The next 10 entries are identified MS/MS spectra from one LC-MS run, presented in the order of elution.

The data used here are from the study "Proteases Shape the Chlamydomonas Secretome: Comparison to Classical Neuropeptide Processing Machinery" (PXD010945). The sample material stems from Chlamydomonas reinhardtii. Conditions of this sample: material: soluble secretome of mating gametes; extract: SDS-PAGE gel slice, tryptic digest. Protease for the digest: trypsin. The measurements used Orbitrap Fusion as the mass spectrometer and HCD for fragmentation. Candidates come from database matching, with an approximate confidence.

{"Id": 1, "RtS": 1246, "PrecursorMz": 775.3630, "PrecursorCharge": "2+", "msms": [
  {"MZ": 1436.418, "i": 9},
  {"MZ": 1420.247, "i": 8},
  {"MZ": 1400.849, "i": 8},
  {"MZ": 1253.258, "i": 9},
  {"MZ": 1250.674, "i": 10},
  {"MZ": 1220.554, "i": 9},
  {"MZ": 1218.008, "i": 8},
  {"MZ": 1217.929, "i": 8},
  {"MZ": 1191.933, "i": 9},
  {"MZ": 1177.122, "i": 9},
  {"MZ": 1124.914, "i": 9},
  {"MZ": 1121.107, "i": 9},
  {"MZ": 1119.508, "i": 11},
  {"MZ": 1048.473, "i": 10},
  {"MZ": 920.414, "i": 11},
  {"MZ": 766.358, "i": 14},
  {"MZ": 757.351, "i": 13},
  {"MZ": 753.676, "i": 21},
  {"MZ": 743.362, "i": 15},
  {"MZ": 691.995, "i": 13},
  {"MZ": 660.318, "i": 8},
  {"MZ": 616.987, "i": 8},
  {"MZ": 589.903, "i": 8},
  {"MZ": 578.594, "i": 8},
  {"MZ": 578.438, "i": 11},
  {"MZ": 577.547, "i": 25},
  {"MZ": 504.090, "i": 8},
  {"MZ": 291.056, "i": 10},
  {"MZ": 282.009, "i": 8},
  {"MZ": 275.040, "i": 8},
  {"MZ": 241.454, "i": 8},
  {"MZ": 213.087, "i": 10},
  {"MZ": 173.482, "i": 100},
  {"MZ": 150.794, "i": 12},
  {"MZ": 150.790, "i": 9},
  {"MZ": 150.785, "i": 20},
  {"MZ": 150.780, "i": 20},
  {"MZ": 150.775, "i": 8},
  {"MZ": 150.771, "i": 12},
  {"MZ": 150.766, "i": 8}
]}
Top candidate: ETVTAQSDHTVM[Oxidation]SK [highly likely]
Theoretical neutral mass: 1548.7090 Da | Taxon: Chlamydomonas reinhardtii | Precursor neutral mass: 1548.711 Da
Fragment matches:
  743.362 prec-CH4SO++
  766.358 prec-H2O++
  920.414 y(8)
  1119.508 y(10)
  1048.473 y(9)
  213.087 b(2)-H2O
  1220.554 y(11)
  660.318 y(12)++

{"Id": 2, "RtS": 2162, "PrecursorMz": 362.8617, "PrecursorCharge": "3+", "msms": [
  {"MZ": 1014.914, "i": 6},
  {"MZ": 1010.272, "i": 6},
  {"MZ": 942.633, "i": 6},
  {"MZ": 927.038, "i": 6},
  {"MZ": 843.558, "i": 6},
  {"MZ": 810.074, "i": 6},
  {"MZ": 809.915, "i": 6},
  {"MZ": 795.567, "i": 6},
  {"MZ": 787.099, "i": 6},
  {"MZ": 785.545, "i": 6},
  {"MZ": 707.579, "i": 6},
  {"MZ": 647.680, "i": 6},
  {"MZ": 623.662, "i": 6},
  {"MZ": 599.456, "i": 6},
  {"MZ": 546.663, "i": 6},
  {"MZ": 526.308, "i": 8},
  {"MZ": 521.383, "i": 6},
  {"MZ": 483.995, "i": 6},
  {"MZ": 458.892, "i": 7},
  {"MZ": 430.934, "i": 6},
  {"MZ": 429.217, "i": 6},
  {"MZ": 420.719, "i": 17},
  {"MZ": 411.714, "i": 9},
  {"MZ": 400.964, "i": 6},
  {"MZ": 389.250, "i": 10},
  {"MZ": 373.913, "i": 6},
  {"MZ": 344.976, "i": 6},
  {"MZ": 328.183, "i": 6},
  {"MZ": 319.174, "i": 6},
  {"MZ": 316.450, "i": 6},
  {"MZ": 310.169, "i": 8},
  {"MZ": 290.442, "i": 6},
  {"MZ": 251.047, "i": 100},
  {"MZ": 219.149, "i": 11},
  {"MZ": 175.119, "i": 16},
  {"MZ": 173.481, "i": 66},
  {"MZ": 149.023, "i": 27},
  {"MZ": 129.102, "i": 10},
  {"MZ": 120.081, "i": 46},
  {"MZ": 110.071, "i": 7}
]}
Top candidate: FVGGAEHTLR [almost certain]
Theoretical neutral mass: 1085.5618 Da | Taxon: Chlamydomonas reinhardtii | Precursor neutral mass: 1085.563 Da
Fragment matches:
  120.081 imm(F)
  420.719 y(8)++
  175.119 y(1)
  219.149 a(2)
  389.250 y(3)
  411.714 y(8)-H2O++
  526.308 y(4)
  110.071 imm(H)
  319.174 y(5)-H2O++
  328.183 y(5)++

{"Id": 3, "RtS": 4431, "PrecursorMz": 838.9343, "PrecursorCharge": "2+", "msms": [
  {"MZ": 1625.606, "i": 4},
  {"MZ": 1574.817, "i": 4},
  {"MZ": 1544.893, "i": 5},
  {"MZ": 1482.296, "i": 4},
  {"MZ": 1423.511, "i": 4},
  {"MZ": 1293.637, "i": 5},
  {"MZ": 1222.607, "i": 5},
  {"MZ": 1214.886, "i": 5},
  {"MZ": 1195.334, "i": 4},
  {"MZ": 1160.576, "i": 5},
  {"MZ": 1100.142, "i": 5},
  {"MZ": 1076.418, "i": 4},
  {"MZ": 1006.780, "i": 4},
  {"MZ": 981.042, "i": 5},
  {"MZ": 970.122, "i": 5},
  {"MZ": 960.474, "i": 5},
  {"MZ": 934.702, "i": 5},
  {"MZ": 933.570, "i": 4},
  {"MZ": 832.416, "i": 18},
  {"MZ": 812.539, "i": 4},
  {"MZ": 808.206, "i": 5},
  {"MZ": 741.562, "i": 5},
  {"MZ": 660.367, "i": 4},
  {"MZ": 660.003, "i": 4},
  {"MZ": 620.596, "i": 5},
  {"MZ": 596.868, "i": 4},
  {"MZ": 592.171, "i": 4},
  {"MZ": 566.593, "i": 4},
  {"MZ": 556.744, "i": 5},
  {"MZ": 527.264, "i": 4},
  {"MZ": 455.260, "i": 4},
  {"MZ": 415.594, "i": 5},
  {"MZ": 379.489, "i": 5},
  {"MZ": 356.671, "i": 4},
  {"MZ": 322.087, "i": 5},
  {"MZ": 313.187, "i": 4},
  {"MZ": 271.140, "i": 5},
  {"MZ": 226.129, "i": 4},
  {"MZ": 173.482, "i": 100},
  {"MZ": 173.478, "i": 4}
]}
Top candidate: AAQLAYQVGDVDTAVR [highly likely]
Theoretical neutral mass: 1675.8529 Da | Taxon: Chlamydomonas reinhardtii | Precursor neutral mass: 1675.854 Da
Fragment matches:
  832.416 y(8)
  1222.607 y(11)
  1293.637 y(12)
  271.140 b(3)
  660.367 y(6)
  455.260 b(5)

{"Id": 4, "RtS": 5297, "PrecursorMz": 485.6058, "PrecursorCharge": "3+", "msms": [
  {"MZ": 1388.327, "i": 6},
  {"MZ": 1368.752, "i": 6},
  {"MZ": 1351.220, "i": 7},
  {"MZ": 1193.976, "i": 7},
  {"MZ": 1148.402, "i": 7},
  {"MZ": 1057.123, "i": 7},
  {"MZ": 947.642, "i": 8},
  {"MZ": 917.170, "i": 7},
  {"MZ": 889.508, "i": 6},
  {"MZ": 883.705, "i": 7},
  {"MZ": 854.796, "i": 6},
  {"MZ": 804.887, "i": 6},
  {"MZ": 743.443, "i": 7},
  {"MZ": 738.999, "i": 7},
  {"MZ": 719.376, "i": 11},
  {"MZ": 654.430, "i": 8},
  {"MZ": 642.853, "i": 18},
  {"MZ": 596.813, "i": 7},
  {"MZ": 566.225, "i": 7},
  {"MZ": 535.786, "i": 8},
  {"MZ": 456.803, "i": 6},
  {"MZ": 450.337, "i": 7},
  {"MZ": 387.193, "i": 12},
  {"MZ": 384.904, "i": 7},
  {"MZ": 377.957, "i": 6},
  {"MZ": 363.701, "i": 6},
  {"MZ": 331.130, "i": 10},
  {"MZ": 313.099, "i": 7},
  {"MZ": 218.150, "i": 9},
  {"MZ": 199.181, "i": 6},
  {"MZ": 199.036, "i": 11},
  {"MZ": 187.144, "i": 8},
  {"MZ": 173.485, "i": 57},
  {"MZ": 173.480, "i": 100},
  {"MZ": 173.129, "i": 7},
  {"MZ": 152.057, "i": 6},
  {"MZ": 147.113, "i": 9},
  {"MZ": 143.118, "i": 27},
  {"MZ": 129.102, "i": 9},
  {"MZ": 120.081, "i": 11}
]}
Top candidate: GLTLHTLGMAELAK [highly likely]
Theoretical neutral mass: 1453.7963 Da | Taxon: Chlamydomonas reinhardtii | Precursor neutral mass: 1453.796 Da
Fragment matches:
  143.118 a(2)
  642.853 y(12)++
  719.376 y(7)
  129.102 y(1)-H2O
  218.150 y(2)
  147.113 y(1)
  535.786 y(10)++

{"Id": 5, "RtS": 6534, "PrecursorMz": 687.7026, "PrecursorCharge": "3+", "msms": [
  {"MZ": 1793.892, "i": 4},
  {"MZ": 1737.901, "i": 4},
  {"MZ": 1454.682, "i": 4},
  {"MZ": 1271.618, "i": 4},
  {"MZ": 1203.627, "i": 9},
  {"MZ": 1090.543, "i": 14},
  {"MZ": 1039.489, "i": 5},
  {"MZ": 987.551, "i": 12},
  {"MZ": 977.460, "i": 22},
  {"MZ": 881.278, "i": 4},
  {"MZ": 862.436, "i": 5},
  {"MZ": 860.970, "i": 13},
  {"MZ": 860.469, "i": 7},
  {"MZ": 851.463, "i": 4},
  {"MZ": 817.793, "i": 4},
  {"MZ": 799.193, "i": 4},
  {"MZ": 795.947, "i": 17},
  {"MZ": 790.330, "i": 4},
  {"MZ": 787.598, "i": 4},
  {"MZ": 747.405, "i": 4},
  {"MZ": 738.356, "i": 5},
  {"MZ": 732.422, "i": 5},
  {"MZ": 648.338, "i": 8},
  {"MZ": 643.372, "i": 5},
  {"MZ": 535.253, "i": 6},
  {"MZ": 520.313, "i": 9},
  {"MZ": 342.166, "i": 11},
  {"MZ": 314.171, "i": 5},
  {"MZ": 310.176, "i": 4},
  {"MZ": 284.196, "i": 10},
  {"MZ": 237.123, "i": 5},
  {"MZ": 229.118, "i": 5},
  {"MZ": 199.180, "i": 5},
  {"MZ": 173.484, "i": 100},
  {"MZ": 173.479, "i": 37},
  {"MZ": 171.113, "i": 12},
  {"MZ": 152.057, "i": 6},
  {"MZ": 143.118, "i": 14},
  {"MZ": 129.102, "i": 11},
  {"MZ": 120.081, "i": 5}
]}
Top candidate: [Acetyl]-ADLEGALSFKPSPSVPLYK [highly likely]
Theoretical neutral mass: 2060.0830 Da | Taxon: Chlamydomonas reinhardtii | Precursor neutral mass: 2060.086 Da
Fragment matches:
  795.947 y(15)++
  860.970 y(16)++ iso1
  987.551 y(9)
  129.102 y(1)-H2O
  342.166 b(3)
  520.313 y(4)
  860.469 y(16)++
  314.171 a(3)
  120.081 imm(F)
  310.176 y(2)
  851.463 y(16)-H2O++

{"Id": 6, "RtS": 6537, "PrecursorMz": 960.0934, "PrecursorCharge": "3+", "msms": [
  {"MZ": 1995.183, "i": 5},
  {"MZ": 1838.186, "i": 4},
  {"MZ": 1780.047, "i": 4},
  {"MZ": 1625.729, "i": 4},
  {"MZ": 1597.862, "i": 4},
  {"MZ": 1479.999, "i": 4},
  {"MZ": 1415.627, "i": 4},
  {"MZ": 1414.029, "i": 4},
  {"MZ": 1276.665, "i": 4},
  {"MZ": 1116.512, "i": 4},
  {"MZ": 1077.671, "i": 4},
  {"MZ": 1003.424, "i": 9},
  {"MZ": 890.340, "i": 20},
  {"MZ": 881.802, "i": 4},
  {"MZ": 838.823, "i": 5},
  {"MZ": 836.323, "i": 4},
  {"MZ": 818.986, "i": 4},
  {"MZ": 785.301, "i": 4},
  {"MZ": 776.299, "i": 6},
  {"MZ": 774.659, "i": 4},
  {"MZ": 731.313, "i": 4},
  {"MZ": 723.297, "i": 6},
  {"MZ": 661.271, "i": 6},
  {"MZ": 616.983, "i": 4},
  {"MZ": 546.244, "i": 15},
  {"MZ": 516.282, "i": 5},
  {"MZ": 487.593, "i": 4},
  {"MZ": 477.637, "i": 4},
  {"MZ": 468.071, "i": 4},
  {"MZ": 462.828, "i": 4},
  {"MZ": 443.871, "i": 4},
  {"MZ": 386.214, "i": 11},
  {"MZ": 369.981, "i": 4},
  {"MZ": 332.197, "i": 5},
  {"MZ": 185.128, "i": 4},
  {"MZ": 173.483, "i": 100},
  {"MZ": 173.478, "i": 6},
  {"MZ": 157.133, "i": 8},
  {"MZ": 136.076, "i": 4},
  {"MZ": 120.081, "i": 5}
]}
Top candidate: AIFTTYGWEEGTQYDLLNDDC[Carbamidomethyl]PNR [highly likely]
Theoretical neutral mass: 2877.2552 Da | Taxon: Chlamydomonas reinhardtii | Precursor neutral mass: 2877.258 Da
Fragment matches:
  890.340 y(7)
  546.244 y(4)
  386.214 y(3)
  1003.424 y(8)
  157.133 a(2)
  776.299 y(6)
  661.271 y(5)
  516.282 b(5)-H2O
  332.197 b(3)
  120.081 imm(F)
  185.128 b(2)
  136.076 imm(Y)
  1116.512 y(9)

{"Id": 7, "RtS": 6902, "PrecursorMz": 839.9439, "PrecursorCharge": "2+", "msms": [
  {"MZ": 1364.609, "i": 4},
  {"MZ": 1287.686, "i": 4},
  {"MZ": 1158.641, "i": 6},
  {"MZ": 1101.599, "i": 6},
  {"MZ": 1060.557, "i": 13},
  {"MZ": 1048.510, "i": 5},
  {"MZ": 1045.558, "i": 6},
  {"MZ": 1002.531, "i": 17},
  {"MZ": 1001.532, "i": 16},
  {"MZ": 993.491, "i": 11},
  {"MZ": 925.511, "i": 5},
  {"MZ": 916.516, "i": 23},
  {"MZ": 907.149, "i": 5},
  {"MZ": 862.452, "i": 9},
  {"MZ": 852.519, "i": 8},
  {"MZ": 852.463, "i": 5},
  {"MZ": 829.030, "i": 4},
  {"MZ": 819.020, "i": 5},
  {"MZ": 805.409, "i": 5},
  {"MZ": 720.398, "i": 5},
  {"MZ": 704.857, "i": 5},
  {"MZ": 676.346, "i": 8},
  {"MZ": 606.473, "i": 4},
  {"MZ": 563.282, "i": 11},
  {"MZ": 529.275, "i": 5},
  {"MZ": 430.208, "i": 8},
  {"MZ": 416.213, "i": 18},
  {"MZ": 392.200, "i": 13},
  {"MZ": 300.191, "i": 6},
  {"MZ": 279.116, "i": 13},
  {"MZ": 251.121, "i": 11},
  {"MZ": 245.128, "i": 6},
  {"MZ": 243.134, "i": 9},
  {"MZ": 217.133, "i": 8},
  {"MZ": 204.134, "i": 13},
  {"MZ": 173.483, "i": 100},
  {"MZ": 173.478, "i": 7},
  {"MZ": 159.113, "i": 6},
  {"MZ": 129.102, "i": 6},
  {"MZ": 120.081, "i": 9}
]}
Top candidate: MFLELEPVDIVM[Oxidation]VK [highly likely]
Theoretical neutral mass: 1677.8722 Da | Taxon: Chlamydomonas reinhardtii | Precursor neutral mass: 1677.873 Da
Fragment matches:
  916.516 y(8)
  392.200 b(3)
  279.116 b(2)
  251.121 a(2)
  120.081 imm(F)
  852.519 y(8)-CH4SO
  129.102 y(1)-H2O
  1158.641 y(10)
  1045.558 y(9)
  720.398 y(6)
  1287.686 y(11)

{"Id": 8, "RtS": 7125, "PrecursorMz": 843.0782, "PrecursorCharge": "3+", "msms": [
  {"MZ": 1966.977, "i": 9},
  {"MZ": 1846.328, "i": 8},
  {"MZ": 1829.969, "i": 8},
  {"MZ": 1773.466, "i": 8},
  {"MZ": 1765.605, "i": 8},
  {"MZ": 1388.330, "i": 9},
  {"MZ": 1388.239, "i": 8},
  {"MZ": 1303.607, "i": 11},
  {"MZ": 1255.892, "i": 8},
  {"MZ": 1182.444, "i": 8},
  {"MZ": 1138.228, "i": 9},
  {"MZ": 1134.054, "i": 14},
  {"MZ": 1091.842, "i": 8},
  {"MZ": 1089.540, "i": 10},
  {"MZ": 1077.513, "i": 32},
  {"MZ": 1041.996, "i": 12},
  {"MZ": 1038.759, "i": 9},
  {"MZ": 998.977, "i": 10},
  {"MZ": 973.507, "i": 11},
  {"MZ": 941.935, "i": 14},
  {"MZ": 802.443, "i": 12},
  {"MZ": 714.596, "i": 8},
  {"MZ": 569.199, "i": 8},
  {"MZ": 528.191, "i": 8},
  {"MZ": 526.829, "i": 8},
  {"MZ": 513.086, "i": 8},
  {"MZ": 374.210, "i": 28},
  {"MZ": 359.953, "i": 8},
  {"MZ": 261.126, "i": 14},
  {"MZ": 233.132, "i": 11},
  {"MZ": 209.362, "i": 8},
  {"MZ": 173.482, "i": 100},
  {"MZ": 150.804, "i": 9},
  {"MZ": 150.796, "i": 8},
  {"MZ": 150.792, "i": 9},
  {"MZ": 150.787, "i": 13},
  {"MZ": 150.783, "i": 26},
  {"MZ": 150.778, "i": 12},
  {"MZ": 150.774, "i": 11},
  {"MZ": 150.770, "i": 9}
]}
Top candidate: M[Oxidation]LIASIMEEYNKDAWEEIIGR [highly likely]
Theoretical neutral mass: 2526.2134 Da | Taxon: Chlamydomonas reinhardtii | Precursor neutral mass: 2526.213 Da
Fragment matches:
  1077.513 y(18)++
  374.210 b(3)
  261.126 b(2)
  941.935 y(15)++
  1134.054 y(19)++
  1041.996 y(17)++
  233.132 a(2)
  973.507 y(8)

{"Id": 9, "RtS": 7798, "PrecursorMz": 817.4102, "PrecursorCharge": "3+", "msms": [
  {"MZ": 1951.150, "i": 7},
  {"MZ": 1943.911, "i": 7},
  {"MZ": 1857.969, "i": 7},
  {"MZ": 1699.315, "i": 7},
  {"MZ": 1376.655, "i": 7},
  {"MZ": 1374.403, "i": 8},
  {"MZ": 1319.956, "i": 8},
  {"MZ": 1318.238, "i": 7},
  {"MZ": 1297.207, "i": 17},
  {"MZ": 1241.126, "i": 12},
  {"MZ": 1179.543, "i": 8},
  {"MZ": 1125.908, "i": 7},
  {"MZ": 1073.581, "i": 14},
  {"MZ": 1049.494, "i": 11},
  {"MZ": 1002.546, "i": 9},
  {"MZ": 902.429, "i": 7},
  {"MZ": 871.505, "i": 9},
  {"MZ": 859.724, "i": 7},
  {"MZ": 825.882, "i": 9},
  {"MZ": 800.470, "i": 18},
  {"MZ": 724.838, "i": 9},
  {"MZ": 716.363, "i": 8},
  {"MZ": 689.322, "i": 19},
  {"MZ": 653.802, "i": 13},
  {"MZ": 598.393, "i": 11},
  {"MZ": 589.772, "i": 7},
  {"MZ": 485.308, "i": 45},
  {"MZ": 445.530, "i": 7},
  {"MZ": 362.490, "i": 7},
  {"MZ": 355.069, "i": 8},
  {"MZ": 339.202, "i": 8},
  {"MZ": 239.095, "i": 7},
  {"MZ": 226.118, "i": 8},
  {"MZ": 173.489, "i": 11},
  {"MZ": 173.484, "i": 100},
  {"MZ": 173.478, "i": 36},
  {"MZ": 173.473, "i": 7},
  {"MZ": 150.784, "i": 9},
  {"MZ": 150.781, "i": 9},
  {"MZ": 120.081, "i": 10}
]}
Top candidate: VM[Oxidation]GLGELDAFEQAAMAAMLPQLK [highly likely]
Theoretical neutral mass: 2449.2055 Da | Taxon: Chlamydomonas reinhardtii | Precursor neutral mass: 2449.209 Da
Fragment matches:
  485.308 y(4)
  800.470 y(7)
  1073.581 y(10)
  1049.494 b(10)
  598.393 y(5)
  120.081 imm(F)
  871.505 y(8)
  1002.546 y(9)
  339.202 internal-LPQ
  716.363 b(7)
  902.429 b(9)

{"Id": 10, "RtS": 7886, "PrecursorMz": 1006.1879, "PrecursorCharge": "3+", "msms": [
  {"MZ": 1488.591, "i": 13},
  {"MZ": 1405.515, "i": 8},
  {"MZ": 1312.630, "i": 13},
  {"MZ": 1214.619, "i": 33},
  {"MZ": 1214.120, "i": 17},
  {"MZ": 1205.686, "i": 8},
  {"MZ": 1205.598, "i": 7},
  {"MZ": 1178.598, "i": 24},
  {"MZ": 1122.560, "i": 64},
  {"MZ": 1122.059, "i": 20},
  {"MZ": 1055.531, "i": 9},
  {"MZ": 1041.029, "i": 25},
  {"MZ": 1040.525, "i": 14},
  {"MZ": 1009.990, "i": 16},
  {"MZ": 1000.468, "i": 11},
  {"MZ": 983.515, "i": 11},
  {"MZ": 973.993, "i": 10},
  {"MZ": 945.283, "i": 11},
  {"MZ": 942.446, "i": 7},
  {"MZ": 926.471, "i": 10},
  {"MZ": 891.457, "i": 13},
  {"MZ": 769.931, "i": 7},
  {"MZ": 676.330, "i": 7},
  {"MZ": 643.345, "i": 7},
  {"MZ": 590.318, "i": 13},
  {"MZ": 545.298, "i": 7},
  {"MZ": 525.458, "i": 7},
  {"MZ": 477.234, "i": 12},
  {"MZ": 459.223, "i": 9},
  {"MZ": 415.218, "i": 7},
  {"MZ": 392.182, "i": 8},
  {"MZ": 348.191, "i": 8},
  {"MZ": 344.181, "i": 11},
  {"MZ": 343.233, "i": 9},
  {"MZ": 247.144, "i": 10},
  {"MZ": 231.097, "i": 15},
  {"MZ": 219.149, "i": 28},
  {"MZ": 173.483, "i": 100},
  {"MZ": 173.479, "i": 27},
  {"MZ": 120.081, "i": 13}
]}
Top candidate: FVTELALYDIANVVGVAADLSHC[Carbamidomethyl]NTPVK [highly likely]
Theoretical neutral mass: 3015.5376 Da | Taxon: Chlamydomonas reinhardtii | Precursor neutral mass: 3015.542 Da
Fragment matches:
  1214.619 y(23)++ iso1
  219.149 a(2)
  1041.029 y(20)++ iso1
  1178.598 y(22)++
  1122.059 y(21)++
  1214.120 y(23)++
  1040.525 y(20)++
  1312.630 y(12)
  590.318 b(5)
  120.081 imm(F)
  477.234 b(4)
  344.181 internal-TEL
  926.471 y(18)++
  247.144 b(2)
  459.223 b(4)-H2O
  1055.531 y(9)
  343.233 y(3)
  392.182 internal-LYD
  348.191 b(3)
  415.218 internal-TELA
  1205.598 y(23)-NH3++
  942.446 y(8)
  643.345 b(6)-H2O